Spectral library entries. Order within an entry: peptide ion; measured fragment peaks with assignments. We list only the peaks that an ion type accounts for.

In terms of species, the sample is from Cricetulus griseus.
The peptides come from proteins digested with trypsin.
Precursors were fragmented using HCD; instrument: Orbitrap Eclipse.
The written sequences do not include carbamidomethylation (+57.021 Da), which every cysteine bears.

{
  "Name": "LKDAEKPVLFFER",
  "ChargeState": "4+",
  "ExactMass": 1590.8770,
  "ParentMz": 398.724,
  "peak_list": [[169.134, 186, "internal-PV-CO"], [175.118, 580, "y1"], [197.128, 144, "internal-PV"], [226.118, 120, "y3 2+"], [242.186, 84, "b2"], [286.149, 98, "y2-H2O"], [304.160, 342, "y2"], [357.210, 61, "b3"], [438.307, 115, "internal-KPVL"], [441.257, 169, "b8 2+"], [451.229, 1000, "y3"], [497.804, 79, "b9 2+"], [557.297, 117, "b5"], [598.296, 501, "y4"], [685.395, 83, "b6"], [881.512, 92, "b8"]]
}
Reliability: almost certain

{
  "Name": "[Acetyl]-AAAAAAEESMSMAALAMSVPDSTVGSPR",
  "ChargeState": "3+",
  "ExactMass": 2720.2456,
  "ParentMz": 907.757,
  "peak_list": [[228.133, 62, "a3"], [256.129, 454, "b3"], [272.168, 84, "y2"], [327.165, 587, "b4"], [398.203, 490, "b5"], [416.223, 54, "y4"], [458.232, 62, "y9 2+"], [469.241, 177, "b6"], [598.283, 83, "b7"], [703.370, 152, "y7"], [727.315, 57, "b8"], [915.451, 1000, "y9"], [1014.520, 114, "y10"], [1232.594, 239, "y12"], [1303.627, 218, "y13"], [1416.719, 129, "y14"], [1558.780, 71, "y16"]]
}
Reliability: almost certain

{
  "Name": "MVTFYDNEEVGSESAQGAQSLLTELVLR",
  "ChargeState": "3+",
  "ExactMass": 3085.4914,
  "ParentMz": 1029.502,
  "peak_list": [[231.116, 198, "b2"], [257.123, 118, "internal-AQG"], [287.136, 80, "internal-SAQ"], [288.203, 357, "y2"], [314.153, 104, "b3-H2O"], [332.163, 164, "b3"], [385.183, 66, "internal-QGAQ"], [387.271, 223, "y3"], [461.222, 111, "b4-H2O"], [500.354, 263, "y4"], [577.350, 99, "y10-H2O 2+"], [629.396, 310, "y5"], [642.291, 92, "b5"], [705.408, 82, "y13-H2O 2+"], [730.444, 748, "y6"], [757.322, 101, "b6"], [843.528, 875, "y7"], [956.610, 427, "y8"], [1000.400, 196, "b8"], [1043.643, 954, "y9"], [1111.444, 79, "b9-H2O"], [1112.426, 124, "b9-NH3"], [1129.443, 283, "b9"], [1154.676, 91, "y10-NH3"], [1171.702, 754, "y10"], [1210.498, 113, "b10-H2O"], [1211.488, 117, "b10-NH3"], [1228.514, 234, "b10"], [1242.751, 284, "y11"], [1282.735, 73, "y12-NH3"], [1299.758, 1000, "y12"], [1427.816, 384, "y13"], [1498.840, 83, "y14"], [1585.870, 101, "y15"], [1858.975, 71, "y18"]]
}
Reliability: almost certain